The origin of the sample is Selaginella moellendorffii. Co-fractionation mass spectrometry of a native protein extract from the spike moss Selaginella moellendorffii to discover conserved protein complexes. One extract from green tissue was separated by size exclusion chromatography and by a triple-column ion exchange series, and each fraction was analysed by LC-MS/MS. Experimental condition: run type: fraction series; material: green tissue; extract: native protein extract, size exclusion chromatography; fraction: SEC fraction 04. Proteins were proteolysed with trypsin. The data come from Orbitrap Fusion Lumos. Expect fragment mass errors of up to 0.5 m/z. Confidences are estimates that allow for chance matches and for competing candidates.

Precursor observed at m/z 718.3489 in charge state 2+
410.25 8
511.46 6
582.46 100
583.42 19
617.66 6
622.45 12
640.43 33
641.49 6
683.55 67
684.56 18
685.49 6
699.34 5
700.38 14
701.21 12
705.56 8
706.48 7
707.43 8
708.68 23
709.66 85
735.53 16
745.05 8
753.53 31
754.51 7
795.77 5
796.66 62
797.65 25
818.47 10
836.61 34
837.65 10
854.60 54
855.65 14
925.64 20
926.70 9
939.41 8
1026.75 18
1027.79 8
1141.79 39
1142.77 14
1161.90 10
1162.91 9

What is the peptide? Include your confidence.
FFDTELTPFYR - almost certain, 99%

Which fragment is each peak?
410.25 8 b3
511.46 6 b4
582.46 100 y4
583.42 19 y4 isotope
617.66 6 n/a
622.45 12 b5-18
640.43 33 b5
641.49 6 b5 isotope
683.55 67 y5
684.56 18 y5 isotope
685.49 6 n/a
699.34 5 n/a
700.38 14 n/a
701.21 12 n/a
705.56 8 n/a
706.48 7 n/a
707.43 8 n/a
708.68 23 n/a
709.66 85 precursor-18^2+
735.53 16 b6-18
745.05 8 n/a
753.53 31 b6
754.51 7 b6 isotope
795.77 5 n/a
796.66 62 y6
797.65 25 y6 isotope
818.47 10 n/a
836.61 34 b7-18
837.65 10 b7-18 isotope
854.60 54 b7
855.65 14 b7 isotope
925.64 20 y7
926.70 9 y7 isotope
939.41 8 n/a
1026.75 18 y8
1027.79 8 y8 isotope
1141.79 39 y9
1142.77 14 y9 isotope
1161.90 10 n/a
1162.91 9 n/a

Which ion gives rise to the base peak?
The ion y4 accounts for m/z 582.46: the last 4 residues (PFYR), charge 1+.